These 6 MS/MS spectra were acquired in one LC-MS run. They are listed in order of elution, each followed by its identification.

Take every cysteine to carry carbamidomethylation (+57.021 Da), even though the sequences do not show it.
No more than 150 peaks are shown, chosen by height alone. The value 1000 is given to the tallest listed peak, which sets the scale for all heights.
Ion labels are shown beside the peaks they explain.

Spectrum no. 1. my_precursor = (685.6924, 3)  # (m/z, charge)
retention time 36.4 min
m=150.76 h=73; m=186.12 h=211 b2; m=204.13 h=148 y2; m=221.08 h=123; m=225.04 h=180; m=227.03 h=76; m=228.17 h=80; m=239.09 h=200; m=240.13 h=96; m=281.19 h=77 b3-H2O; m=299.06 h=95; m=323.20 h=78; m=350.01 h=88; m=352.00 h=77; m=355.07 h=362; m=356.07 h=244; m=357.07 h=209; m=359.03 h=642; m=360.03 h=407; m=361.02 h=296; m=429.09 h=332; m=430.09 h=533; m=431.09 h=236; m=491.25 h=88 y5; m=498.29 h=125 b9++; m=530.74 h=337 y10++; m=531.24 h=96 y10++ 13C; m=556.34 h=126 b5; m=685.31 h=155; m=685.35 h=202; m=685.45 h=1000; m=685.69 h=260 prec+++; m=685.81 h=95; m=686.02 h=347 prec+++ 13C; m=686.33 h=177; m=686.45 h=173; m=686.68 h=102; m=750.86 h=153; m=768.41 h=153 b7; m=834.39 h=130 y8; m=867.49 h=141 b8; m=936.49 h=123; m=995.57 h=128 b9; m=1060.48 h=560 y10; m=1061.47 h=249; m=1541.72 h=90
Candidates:
* GKLEKPDVKPEDVETGEGK: 90%

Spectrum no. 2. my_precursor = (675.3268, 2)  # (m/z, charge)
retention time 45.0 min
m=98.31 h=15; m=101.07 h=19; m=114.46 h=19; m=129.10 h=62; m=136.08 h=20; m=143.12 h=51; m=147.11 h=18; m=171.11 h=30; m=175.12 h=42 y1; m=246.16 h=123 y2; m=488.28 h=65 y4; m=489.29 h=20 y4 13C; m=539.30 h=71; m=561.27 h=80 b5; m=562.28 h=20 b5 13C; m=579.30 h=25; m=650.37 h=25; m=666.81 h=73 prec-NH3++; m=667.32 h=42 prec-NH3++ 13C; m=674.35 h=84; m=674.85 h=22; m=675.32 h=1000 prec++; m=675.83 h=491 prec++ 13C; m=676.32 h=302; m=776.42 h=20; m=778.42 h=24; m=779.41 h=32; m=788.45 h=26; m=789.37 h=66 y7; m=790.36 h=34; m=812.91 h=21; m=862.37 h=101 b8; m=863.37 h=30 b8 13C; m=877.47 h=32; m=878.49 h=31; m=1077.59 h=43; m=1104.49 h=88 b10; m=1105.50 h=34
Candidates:
* RAFADGEDLEAR: 90%

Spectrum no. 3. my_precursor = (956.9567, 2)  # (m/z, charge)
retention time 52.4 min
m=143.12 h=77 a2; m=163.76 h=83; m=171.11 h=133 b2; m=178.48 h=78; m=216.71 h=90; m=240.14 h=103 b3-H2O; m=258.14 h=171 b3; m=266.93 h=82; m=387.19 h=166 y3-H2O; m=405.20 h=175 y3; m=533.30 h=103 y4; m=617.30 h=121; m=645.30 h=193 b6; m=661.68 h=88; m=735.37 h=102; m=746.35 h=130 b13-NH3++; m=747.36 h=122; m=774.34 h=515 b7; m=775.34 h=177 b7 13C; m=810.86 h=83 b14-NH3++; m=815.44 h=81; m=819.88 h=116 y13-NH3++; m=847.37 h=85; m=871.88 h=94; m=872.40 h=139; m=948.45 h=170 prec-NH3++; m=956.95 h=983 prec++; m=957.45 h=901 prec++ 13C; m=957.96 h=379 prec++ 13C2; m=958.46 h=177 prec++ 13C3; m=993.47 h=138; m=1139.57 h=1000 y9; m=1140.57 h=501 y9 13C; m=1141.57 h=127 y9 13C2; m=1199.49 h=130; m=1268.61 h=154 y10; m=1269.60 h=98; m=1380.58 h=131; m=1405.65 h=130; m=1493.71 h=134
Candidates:
* AVSYSHEPFTNFKEEK: 90%

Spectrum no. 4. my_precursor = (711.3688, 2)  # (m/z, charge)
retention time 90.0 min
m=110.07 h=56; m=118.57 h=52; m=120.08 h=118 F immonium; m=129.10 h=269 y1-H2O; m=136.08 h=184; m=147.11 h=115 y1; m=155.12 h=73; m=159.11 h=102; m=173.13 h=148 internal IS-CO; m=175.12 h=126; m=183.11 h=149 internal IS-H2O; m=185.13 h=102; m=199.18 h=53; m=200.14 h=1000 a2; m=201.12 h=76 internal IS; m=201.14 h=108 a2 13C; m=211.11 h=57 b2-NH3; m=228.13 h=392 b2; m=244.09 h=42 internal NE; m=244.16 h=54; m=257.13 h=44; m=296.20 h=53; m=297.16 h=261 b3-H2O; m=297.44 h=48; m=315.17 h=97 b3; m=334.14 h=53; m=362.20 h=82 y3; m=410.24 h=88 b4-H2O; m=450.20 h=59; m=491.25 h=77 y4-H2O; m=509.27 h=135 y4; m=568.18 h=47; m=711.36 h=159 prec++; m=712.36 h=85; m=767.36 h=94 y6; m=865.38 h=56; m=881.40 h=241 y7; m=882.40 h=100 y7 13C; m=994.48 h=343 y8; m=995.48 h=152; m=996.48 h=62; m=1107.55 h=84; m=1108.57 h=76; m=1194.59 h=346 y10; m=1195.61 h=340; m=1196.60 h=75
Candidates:
* NISILNEEFSQK: 99%

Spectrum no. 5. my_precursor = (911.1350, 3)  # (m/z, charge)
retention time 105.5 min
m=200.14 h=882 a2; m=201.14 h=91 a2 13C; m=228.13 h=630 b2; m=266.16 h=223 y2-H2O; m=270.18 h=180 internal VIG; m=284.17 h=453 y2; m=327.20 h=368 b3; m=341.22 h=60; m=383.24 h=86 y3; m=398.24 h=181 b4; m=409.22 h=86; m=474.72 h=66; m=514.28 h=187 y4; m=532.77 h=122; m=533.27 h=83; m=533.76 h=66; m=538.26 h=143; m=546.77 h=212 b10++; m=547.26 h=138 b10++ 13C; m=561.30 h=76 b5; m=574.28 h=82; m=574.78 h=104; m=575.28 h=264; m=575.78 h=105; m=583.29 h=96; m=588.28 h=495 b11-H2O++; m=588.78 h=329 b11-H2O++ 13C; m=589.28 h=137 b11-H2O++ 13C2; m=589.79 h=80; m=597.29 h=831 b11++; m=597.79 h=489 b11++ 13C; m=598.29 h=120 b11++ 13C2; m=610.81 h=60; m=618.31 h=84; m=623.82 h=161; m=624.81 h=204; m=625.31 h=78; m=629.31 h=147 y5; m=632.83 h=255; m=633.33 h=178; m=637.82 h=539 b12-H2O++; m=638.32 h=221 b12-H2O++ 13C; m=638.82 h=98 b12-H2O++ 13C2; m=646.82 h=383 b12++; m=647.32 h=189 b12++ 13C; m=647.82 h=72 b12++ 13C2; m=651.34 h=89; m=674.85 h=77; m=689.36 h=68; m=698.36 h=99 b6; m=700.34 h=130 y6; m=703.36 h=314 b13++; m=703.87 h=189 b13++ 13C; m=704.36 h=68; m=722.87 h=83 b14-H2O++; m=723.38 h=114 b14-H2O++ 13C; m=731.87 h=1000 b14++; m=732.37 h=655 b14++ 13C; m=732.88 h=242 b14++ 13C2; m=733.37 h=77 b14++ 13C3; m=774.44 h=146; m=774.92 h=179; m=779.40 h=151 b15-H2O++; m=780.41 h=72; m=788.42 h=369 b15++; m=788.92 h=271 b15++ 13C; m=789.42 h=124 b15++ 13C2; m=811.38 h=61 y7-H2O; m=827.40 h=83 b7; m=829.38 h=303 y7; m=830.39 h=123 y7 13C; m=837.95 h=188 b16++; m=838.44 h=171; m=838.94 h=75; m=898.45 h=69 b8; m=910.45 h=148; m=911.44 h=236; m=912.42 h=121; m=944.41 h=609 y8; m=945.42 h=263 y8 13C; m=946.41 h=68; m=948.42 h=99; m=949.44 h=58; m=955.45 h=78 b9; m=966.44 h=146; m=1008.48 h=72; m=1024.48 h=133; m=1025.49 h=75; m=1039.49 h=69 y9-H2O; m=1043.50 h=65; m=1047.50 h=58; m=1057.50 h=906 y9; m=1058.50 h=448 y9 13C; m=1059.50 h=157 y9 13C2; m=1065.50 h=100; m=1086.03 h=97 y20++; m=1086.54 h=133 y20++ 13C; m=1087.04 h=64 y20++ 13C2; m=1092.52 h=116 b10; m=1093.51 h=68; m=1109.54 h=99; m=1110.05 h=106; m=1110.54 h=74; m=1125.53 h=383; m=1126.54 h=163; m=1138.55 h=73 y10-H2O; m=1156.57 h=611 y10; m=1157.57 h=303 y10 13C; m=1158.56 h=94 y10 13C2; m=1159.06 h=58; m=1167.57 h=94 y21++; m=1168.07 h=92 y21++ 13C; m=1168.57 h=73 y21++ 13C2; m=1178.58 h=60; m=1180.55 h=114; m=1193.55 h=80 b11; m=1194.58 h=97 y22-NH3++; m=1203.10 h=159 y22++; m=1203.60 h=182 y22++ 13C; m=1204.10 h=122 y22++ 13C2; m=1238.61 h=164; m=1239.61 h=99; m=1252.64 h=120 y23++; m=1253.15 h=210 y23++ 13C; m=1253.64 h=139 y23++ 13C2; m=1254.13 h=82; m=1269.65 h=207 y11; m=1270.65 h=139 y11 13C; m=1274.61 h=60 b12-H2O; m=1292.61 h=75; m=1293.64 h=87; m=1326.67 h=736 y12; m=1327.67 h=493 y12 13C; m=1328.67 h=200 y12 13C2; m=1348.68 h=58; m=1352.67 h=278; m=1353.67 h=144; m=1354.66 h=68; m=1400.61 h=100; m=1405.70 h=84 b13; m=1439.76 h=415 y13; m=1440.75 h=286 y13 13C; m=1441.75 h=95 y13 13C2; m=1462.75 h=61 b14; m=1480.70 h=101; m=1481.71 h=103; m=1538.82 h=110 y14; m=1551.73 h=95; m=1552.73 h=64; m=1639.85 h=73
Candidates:
* NIVAYHEAGHTVIGLVLDEADMVHK: 99%

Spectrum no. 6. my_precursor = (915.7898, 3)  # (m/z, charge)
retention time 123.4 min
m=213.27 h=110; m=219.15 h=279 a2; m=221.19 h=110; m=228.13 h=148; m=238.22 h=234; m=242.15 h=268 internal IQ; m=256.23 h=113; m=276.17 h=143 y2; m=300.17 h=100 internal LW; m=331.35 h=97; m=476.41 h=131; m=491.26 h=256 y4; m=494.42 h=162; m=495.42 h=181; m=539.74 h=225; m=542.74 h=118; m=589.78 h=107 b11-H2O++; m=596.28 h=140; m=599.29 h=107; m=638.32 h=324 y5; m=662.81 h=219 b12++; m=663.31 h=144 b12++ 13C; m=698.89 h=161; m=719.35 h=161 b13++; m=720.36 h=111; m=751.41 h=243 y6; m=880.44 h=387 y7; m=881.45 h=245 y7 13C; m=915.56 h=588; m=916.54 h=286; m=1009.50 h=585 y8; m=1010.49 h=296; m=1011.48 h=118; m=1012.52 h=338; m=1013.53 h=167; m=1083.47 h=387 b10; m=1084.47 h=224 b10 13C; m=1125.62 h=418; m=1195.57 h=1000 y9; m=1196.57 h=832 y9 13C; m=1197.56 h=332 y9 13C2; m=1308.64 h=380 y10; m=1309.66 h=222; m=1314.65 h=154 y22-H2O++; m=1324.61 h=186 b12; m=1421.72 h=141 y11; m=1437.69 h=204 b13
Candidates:
* VFPGHSEEEAIQLLWEEIFNTTR: 90%

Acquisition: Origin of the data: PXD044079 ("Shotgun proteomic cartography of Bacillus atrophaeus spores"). Species: Bacillus atrophaeus ATCC 9372. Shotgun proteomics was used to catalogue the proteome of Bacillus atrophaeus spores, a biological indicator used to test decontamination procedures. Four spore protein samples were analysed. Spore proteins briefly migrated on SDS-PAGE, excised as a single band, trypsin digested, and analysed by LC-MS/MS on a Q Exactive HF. Conditions of this sample: strain: ATCC 9372; material: spores; extract: SDS-PAGE single band, trypsin digest. Digestion protease: trypsin. Mass spectrometer: Q Exactive HF.